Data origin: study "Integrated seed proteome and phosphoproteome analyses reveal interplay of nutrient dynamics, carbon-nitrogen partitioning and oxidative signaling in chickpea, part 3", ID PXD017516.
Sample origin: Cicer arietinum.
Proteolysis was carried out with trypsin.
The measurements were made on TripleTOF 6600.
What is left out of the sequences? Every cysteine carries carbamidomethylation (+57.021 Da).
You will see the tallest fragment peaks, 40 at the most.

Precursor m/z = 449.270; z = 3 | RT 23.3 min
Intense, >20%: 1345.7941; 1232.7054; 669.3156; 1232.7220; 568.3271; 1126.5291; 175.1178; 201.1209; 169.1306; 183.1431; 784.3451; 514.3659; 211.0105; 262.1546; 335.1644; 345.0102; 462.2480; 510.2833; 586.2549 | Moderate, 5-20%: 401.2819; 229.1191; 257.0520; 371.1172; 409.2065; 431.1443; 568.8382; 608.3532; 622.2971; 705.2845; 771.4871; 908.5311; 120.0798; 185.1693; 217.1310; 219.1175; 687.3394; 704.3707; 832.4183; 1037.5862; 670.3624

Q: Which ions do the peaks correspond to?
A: 175.1178 y1 +R, 401.2819 y3 +IL, 514.3659 y4 +I, 908.5311 y7 +HQE, 568.3271 y9(2+) +VQ, 1232.7054 y10 +P, 832.4183 b7, 510.2833 y8-NH3(2+), 608.3532 y10-NH3(2+)

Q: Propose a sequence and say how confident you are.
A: LPVQHQEIILR
Conf.: 99%

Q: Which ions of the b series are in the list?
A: b7.